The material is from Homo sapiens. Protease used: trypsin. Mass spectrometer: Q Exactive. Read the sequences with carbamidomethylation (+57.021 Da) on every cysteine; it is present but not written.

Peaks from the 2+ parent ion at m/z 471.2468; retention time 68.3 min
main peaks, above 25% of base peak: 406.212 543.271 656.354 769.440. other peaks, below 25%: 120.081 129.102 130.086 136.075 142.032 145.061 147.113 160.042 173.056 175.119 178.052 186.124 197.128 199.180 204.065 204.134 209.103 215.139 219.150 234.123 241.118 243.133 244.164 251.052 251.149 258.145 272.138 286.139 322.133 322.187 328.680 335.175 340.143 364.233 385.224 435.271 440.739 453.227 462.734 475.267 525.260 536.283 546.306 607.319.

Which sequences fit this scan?
* (carb)-EILHAMGK (very likely)

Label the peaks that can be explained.
656.354 → y6
543.271 → y5
406.212 → y4
769.440 → y7
173.056 → b1
607.319 → b5
335.175 → y3
322.187 → internal LHA
536.283 → b4
286.139 → b2
204.134 → y2
272.138 → y5^2+
251.149 → internal LH
453.227 → internal LHAM
209.103 → internal HA
328.680 → y6^2+
145.061 → a1
364.233 → internal ILH
462.734 → precursor-NH3^2+
129.102 → y1-H2O
340.143 → internal HAM
147.113 → y1
435.271 → internal ILHA
258.145 → a2
130.086 → y1-NH3
186.124 → y2-H2O
385.224 → y7^2+